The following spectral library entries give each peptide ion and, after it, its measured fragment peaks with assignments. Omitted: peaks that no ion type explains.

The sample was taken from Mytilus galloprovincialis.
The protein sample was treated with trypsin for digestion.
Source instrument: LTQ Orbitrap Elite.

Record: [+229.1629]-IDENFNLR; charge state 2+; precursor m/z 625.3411
230.169 , 100 (intact tag)
701.366 , 87 (b4)
792.398 , 69 (y6)
175.119 , 66 (y1)
907.424 , 54 (y7)
120.081 , 51 (F immonium)
848.435 , 42 (b5)
587.323 , 39 (b3)
458.281 , 38 (b2)
820.440 , 33 (a5)
663.356 , 27 (y5)
343.254 , 25 (b1)
890.401 , 20 (y7-17)
962.474 , 19 (b6)
315.259 , 15 (a1)
673.370 , 14 (a4)
934.480 , 14 (a6)
385.218 , 12 (y3-17)
158.092 , 11 (y1-17)
559.326 , 11 (a3)
271.176 , 10 (y2-17)
359.118 , 10 (DEN internal)
288.202 , 9 (y2)
646.330 , 8 (y5-17)
549.314 , 7 (y4)
112.086 , 5 (R-17 immonium)
Confidence: confident

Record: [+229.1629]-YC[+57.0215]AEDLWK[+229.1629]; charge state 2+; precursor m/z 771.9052
868.370 , 100 (b5)
230.170 , 78 (intact tag)
675.440 , 27 (y3)
981.454 , 25 (b6)
376.276 , 22 (y1)
562.356 , 20 (y2)
1150.566 , 15 (y7)
553.263 , 14 (b2)
365.238 , 11 (a1)
1167.522 , 11 (b7)
790.464 , 11 (y4)
990.544 , 9 (y6)
624.300 , 8 (b3)
953.459 , 7 (a6)
525.269 , 7 (a2)
753.342 , 7 (b4)
476.143 , 6 (C[+57.0215]AED internal)
393.234 , 6 (b1)
159.091 , 6 (W immonium)
136.075 , 5 (Y immonium)
133.043 , 4 (C(cam) immonium)
316.113 , 4 (AED internal)
919.500 , 3 (y5)
Confidence: confident

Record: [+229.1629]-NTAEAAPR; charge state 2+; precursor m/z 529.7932
645.341 , 100 (b4)
716.377 , 80 (b5)
255.145 , 73 (y2-17)
787.413 , 40 (b6)
230.170 , 35 (intact tag)
414.247 , 34 (y4)
175.119 , 32 (y1)
715.375 , 21 (y7)
516.298 , 21 (b3)
272.171 , 17 (y2)
614.324 , 14 (y6)
158.093 , 14 (y1-17)
617.346 , 14 (a4)
326.183 , 12 (y3-17)
688.386 , 12 (a5)
343.210 , 10 (y3)
112.087 , 7 (R-17 immonium)
759.425 , 7 (a6)
417.267 , 4 (a2)
543.286 , 4 (y5)
316.218 , 4 (a1)
Confidence: confident

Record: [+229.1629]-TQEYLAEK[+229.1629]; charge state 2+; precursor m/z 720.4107
230.170 , 100 (intact tag)
751.383 , 53 (b4)
1064.542 , 48 (b7)
576.357 , 43 (y3)
864.467 , 34 (b5)
560.326 , 29 (a3)
588.319 , 28 (b3)
376.277 , 24 (y1)
935.498 , 23 (b6)
459.277 , 18 (b2)
689.441 , 16 (y4)
1036.548 , 16 (a7)
505.320 , 16 (y2)
331.218 , 11 (b1)
303.224 , 11 (a1)
723.388 , 11 (a4)
Confidence: confident

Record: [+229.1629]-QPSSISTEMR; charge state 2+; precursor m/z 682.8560
230.170 , 100 (intact tag)
1007.482 , 91 (y9)
358.229 , 33 (b1)
330.234 , 33 (a1)
175.119 , 25 (y1)
306.160 , 23 (y2)
629.347 , 23 (b4)
254.114 , 10 (PSS-18 internal)
289.133 , 9 (y2-17)
158.093 , 9 (y1-17)
990.458 , 9 (y9-17)
989.471 , 8 (y9-18)
829.461 , 6 (b6)
742.422 , 6 (b5)
611.334 , 6 (b4-18)
272.124 , 6 (PSS internal)
910.430 , 6 (y8)
1059.550 , 6 (b8)
385.210 , 4 (PSSI internal)
Confidence: confident